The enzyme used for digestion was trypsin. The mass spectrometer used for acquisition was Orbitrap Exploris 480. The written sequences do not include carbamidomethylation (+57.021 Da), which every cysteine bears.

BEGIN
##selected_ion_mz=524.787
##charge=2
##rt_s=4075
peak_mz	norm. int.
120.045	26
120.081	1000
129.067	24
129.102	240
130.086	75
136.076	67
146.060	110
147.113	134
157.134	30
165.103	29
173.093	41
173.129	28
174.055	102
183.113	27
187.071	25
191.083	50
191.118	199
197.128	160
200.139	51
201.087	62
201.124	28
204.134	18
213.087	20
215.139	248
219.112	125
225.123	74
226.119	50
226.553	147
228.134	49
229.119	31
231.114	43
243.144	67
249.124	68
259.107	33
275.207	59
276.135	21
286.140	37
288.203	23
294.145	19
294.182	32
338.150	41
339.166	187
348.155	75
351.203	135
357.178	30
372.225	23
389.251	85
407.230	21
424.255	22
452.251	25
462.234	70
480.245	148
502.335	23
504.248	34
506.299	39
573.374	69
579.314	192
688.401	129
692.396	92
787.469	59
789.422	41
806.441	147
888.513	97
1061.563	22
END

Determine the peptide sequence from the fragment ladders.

Given a precursor m/z of 524.787 and a charge of 2+, the neutral mass equals 1047.559 Da.

Starting from water plus a proton (19.018), the y series reads from the C-terminus:
y1 147.113: +128.095 = K
y2 294.182: +147.069 = F
y3 351.203: +57.021 = G
y4 480.245: +129.042 = E
y5 579.314: +99.069 = V
y6 692.396: +113.082 = L/I
y7 806.441: +114.045 = N
From the final y ion to the whole peptide (MH+): 242.13 = maybe E + L/I, or K + N; order not shown

These singly charged ions give only part of the sequence: [242.13 Da]NLVEGFK. L = Leu or Ile.

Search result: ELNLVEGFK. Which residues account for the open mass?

The gap of 242.13 is EL, calculated 242.127.
Its calculated mass is 1047.560 Da, and the precursor gives 1047.559.

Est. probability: 0.99
Ion assignments:
imm(F) 120.081
y1-H2O+ 129.102
y1-NH3+ 130.086
y1+ 147.113
internal EG 187.071
internal LN-CO 200.139
internal VE-CO 201.124
a2+ 215.139
b2-H2O+ 225.123
internal LN 228.134
internal VE 229.119
internal VEG 286.140
y2+ 294.182
b3-H2O+ 339.166
y3+ 351.203
b3+ 357.178
b4-H2O+ 452.251
y4-H2O+ 462.234
y4+ 480.245
y5+ 579.314
y6+ 692.396
y7-NH3+ 789.422
y7+ 806.441